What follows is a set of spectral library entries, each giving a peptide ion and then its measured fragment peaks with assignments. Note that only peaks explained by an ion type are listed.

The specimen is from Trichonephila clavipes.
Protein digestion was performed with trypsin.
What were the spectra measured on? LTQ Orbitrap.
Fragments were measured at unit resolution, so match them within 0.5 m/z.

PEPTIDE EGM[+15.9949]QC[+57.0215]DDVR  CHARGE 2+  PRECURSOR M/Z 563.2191
x 554.37, rel 999, annotation parent-18^2+; x 664.38, rel 549, annotation y(5); x 274.16, rel 417, annotation y(2); x 504.27, rel 389, annotation y(4); x 604.16, rel 367, annotation b(5)-18; x 175.16, rel 351, annotation y(1); x 792.37, rel 324, annotation y(6); x 316.08, rel 254, annotation b(3)-18; x 852.18, rel 251, annotation b(7); x 470.24, rel 194, annotation y(7)^2+
x 389.37, rel 177, annotation y(3); x 719.29, rel 85, annotation b(6)-18; x 461.37, rel 84, annotation y(7)-18^2+; x 646.44, rel 52, annotation y(5)-18; x 951.39, rel 26, annotation b(8); x 737.25, rel 23, annotation b(6)
Posterior probability: 99%

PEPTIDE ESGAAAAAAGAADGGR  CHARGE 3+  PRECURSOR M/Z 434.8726
x 404.31, rel 999, annotation y(4); x 414.55, rel 913, annotation b(11)^2+; x 475.29, rel 869, annotation y(5); x 603.42, rel 612, annotation y(7); x 450.11, rel 595, annotation b(12)^2+; x 416.44, rel 499, annotation b(5); x 379.25, rel 471, annotation b(10)^2+; x 546.34, rel 390, annotation y(6); x 398.18, rel 320, annotation b(5)-18; x 289.21, rel 292, annotation y(3)
x 232.11, rel 273, annotation y(2); x 373.18, rel 248, annotation y(9)^2+; x 370.41, rel 238, annotation b(10)-18^2+; x 302.23, rel 231, annotation y(7)^2+; x 338.00, rel 215, annotation y(8)^2+; x 507.68, rel 168, annotation b(13)^2+; x 327.15, rel 145, annotation b(4)-18; x 585.24, rel 139, annotation y(7)-18; x 700.20, rel 127, annotation b(9); x 487.38, rel 112, annotation b(6)
x 408.91, rel 103, annotation y(10)^2+; x 444.42, rel 85, annotation y(11)^2+
Posterior probability: 99%